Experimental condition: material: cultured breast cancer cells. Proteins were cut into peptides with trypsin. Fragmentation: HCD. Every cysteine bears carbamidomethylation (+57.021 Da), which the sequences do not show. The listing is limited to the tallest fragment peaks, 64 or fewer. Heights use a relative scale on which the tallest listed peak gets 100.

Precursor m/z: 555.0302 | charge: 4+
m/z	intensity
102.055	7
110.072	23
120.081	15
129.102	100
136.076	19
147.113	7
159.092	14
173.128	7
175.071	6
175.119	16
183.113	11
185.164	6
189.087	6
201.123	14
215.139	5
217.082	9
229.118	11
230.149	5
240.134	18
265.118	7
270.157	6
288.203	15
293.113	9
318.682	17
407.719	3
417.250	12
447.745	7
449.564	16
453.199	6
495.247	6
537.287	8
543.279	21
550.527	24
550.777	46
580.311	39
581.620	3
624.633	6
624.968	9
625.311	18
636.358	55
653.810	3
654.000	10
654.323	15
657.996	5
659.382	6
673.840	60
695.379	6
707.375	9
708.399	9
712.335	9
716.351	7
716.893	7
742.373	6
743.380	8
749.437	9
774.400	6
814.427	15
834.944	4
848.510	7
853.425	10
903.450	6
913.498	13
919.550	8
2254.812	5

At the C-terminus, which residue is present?
R (arginine).

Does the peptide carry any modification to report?
Modifications to report: none.

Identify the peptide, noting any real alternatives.
EKYELAHPPEEWKYELR (confidence 99%)

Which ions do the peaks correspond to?
102.055 [a1], 110.072 [imm. H], 136.076 [imm. Y], 159.092 [imm. W], 175.119 [y1], 230.149 [a2], 240.134 [b2-18], 265.118 [YE-28 internal], 288.203 [y2], 293.113 [YE internal], 417.250 [y3], 447.745 [y6^2+], 449.564 [y10^3+], 453.199 [PPEE internal], 495.247 [y11^3+], 550.527 [prec-18^4+], 550.777 [prec-17^4+], 580.311 [y4], 625.311 [y9^2+], 653.810 [b11-17^2+], 654.000 [y15^3+], 673.840 [y10^2+], 708.399 [y5], 716.351 [b6-18], 742.373 [y11^2+], 853.425 [b7-18]

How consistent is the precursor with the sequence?
The expected m/z is 555.0298, making the error +0.7 ppm.

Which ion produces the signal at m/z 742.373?
The annotation at m/z 742.373 is y11^2+, which stands for the last 11 residues (HPPEEWKYELR), charge 2+.